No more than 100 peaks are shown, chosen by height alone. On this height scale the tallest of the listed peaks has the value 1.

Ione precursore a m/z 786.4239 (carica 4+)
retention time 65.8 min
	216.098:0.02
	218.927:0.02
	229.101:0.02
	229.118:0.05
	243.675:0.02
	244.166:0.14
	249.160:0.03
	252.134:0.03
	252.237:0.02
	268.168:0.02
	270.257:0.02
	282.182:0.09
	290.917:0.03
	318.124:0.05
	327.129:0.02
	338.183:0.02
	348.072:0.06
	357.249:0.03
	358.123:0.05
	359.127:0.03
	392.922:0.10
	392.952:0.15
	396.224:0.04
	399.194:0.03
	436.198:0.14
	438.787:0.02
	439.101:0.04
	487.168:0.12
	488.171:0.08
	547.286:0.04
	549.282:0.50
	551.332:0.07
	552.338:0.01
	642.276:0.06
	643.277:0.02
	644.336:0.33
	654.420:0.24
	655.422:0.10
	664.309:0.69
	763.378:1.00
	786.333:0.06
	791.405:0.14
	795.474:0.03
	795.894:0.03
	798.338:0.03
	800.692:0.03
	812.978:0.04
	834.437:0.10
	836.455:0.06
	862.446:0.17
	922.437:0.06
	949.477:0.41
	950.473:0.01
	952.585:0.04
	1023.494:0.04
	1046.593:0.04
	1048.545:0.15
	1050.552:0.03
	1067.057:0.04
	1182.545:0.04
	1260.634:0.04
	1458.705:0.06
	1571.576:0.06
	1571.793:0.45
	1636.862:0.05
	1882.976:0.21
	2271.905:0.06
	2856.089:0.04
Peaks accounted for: y3 at 436.198 | y4 at 549.282 | y5 at 664.309 | y6 at 763.378 | y7 at 862.446 | y8 at 949.477 | y9 at 1048.545 | y11 at 1260.634 | y2-NH3 at 318.124 | int. DL at 229.118 | int. IPA at 282.182 | int. PALN at 396.224 | y8 13C at 950.473
Proposed peptide: VIPALNGKLTGM[Oxidation]AFRVPTPDVSVVDLTC[Carbamidomethyl]R, 90%
Modified residues: oxidation on M12 and carbamidomethylation on C28; Molecular formula: C138H232N38O41S2; Error: -0.4 ppm; Matched intensity: 47%; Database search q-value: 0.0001; Order not shown by the fragments: V1-T18, P19-D20, T27-R29
Likely co-fragmented peptide: KDLYSNIVLSGGSTMFPGISDR, 3+, precursor 786.40. Ions: y5 at 547.286 | y6 at 644.336 | y7 at 791.405 | b7 at 834.437 | y9 at 1023.494 | b9 at 1046.593

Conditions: Sample from Schistosoma mansoni. Sample conditions: material: esophageal fragment; time: adult, 45 days after mouse infection. Proteolytic enzyme: trypsin.